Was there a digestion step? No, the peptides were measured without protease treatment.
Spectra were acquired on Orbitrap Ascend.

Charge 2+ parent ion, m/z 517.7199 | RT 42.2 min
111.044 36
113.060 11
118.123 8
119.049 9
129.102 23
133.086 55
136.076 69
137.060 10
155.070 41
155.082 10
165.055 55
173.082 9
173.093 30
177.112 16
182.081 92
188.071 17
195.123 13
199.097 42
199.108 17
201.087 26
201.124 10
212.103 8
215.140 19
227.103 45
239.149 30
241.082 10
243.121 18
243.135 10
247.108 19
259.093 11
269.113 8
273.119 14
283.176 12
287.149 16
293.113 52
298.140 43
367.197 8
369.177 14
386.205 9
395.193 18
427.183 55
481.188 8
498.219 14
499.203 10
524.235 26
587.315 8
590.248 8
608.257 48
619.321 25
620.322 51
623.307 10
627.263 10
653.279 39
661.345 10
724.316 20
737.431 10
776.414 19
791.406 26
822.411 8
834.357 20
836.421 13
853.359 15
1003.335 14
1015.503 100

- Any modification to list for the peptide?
  No modifications to list.

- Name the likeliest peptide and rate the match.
  AEPEPAEEY
Probability: 99%

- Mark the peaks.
  182.081 y1; 136.076 imm Y; 427.183 b4; 293.113 y2-H2O; 608.257 y5; 298.140 b3; 653.279 PEPAEE internal; 173.093 a2; 524.235 b5; 201.087 b2; 834.357 y7; 724.316 b7; 395.193 PEPA internal; 853.359 b8; 590.248 y5-H2O